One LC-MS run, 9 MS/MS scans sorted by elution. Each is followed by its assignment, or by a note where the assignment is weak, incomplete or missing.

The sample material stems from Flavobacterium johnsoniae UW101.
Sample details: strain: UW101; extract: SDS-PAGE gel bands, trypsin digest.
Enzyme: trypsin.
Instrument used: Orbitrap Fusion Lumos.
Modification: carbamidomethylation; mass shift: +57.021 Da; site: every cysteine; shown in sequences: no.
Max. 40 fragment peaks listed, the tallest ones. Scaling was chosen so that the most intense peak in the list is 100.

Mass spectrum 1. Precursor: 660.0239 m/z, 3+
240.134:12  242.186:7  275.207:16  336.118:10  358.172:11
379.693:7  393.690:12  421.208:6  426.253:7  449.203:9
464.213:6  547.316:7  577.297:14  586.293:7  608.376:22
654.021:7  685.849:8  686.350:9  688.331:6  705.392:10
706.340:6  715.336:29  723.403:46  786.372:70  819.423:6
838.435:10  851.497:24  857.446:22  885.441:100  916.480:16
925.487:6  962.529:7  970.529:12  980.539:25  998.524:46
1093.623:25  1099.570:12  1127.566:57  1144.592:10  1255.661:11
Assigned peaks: none
Possible peptides: no reliable match

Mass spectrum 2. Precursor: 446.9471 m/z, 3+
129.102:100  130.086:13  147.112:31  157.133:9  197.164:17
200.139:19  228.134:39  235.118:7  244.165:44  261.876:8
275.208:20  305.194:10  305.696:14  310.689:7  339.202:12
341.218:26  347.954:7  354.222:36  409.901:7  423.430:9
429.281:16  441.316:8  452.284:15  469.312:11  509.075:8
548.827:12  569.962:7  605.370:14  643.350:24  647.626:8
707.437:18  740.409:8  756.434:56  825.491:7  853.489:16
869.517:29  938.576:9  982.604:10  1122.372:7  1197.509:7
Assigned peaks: y1 +K (147.112); y2 +P (244.165); y5 +NRE (643.350); y6 +L (756.434); y7 +I (869.517); y8 +L (982.604); y9^2+ +N (548.827); y10^2+ +L (605.370); b4 (469.312); y1-18 (129.102); y1-17 (130.086); b3-17 (339.202); b4-17 (452.284); a4 (441.316); int LNL (341.218)
Possible peptides:
* KLNLILNREPK at M+1 [0.99]
From protein: Transmembrane protein (Fjoh_3949, A5FCV4); Residues: 144-154; Species: Flavobacterium johnsoniae

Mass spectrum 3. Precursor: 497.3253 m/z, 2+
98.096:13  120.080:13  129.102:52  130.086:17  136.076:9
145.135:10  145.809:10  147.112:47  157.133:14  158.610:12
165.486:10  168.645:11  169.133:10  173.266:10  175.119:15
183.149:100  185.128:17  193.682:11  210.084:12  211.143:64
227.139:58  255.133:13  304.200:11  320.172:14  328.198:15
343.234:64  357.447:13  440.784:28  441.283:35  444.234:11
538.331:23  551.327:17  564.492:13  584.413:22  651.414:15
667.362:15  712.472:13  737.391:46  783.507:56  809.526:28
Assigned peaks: y1 +K (147.112); y3 +PV (343.234); y5 +KL (584.413); y6 +Q (712.472); y7 +A (783.507); b2 +[+26.0157]-LA (211.143); b5 +AQK (538.331); b6 +L (651.414); y1-18 (129.102); y1-17 (130.086); a2 (183.149); int AQK (328.198); int AQKL (441.283)
Possible peptides:
* [+26.0157]-LAAQKLPVK [0.45]

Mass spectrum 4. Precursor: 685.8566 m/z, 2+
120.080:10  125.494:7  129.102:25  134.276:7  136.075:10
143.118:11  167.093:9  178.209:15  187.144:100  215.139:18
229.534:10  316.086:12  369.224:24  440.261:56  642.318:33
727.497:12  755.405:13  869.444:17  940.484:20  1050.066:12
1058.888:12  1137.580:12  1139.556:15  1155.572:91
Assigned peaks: y3 +PPR (369.224); y4 +A (440.261); y6 +SD (642.318); y7 +L (755.405); y8 +N (869.444); y9 +A (940.484); y12 +GGT (1155.572); b2 +TI (215.139); a2 (187.144)
Possible peptides:
* TIGGTANLSDAPPR at M+1 [0.99]
From protein: Hypothetical lipoprotein (Fjoh_1918, A5FIL2); Residues: 38-51; Species: Flavobacterium johnsoniae

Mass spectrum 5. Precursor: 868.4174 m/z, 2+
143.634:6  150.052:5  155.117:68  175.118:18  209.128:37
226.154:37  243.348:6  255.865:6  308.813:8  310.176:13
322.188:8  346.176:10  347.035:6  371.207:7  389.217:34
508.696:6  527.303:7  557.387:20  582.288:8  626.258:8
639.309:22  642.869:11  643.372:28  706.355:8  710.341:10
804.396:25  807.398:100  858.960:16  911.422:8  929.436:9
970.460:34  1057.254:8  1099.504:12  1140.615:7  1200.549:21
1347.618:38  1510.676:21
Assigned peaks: y2 +YK (310.176); y5 +SGQ (582.288); y6 +G (639.309); y7 +A (710.341); y8 +P (807.398); y9 +Y (970.460); y10 +E (1099.504); y11 +T (1200.549); y12 +F (1347.618); y13 +Y (1510.676); b2 +[+26.0157]-AK (226.154); b3 +Y (389.217); b7 (929.436); b2-17 (209.128); b3-18 (371.207); b7-18 (911.422)
Possible peptides:
* [+26.0157]-AKYFTEYPAGSGQYK [0.80]

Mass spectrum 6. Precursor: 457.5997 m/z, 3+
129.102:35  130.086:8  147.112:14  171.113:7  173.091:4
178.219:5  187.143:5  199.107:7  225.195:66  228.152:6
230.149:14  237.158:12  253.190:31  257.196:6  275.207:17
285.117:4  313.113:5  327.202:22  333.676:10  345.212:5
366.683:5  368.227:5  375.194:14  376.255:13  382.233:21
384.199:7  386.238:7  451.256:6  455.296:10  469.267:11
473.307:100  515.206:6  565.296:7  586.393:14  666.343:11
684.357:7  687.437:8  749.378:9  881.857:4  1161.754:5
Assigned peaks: y1 +K (147.112); y2 +K (275.207); y3 +T (376.255); y4 +P (473.307); y4^2+ (237.158); y5 +I (586.393); y6 +T (687.437); b2 +[+26.0157]-LI (253.190); b3 +E (382.233); b4 +S (469.267); b6 +NT (684.357); y1-18 (129.102); y1-17 (130.086); y2-18 (257.196); y4-18 (455.296); y4-18^2+ (228.152); y7-17^2+ (386.238); b4-18 (451.256); b5-18 (565.296); b6-18 (666.343); a2 (225.195); int PT-28 (171.113); int PT (199.107); int TK (230.149); int PTK (327.202)
Possible peptides:
* [+26.0157]-LIESNTTIPTKK [0.90]
From protein: Chaperone protein DnaK (dnaK, A5FGL1); Residues: 405-416; Species: Flavobacterium johnsoniae

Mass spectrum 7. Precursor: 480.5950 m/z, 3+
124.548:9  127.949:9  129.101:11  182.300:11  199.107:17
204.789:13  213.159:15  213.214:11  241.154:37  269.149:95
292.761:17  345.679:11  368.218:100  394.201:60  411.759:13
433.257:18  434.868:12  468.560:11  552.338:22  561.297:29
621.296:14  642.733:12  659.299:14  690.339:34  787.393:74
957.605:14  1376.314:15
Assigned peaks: y4 (561.297); y5 +E (690.339); y6 +P (787.393); y6^2+ (394.201); b2 +[+26.0157]-IE (269.149); b3 +V (368.218); b5 +LA (552.338); y1-18 (129.101); a2 (241.154); int TP (199.107); int VL (213.159)
Possible peptides:
* [+26.0157]-IEVLATPEEERK [0.90]
From protein: LemA family protein (Fjoh_2124, A5FI19); Residues: 164-175; Species: Flavobacterium johnsoniae

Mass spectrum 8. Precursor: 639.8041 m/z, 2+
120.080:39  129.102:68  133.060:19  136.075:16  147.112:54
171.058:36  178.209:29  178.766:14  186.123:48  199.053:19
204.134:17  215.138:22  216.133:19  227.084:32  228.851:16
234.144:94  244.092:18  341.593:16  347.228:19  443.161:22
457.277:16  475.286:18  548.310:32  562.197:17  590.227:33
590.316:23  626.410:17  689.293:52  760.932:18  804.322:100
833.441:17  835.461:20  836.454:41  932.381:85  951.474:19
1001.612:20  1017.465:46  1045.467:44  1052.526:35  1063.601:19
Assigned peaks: none
Possible peptides: not identified

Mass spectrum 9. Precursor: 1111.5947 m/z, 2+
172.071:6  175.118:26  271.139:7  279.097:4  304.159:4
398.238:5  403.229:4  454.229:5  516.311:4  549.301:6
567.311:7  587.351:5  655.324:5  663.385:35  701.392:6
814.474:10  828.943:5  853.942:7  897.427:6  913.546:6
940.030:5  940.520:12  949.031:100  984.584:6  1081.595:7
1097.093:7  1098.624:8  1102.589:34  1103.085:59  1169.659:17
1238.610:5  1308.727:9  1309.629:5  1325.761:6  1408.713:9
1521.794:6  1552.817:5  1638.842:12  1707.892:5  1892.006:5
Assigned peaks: y1 +R (175.118); y2 +E (304.159); y3 +V (403.229); y4 +L (516.311); y5 +A (587.351); y6 +N (701.392); y7 +L (814.474); y8 +V (913.546); y9 +A (984.584); y10 +N (1098.624); y11 +A (1169.659); y12 +R (1325.761); y12^2+ (663.385); y17^2+ (949.031); b4 (454.229); b5 +L (567.311); b8 +SQD (897.427); b11 +RAN (1238.610); b12^2+ +A (655.324); b13 +V (1408.713); b14 +L (1521.794); b16^2+ +NA (853.942); y10-17 (1081.595); y12-17 (1308.727); y15-17 (1638.842); y17-18^2+ (940.030); y17-17^2+ (940.520); b5-18 (549.301); parent-18^2+ (1102.589); parent-17^2+ (1103.085); int NAVL (398.238)
Possible peptides:
* IN[-17.0265]DKLSQDRANAVLNALVER [0.70]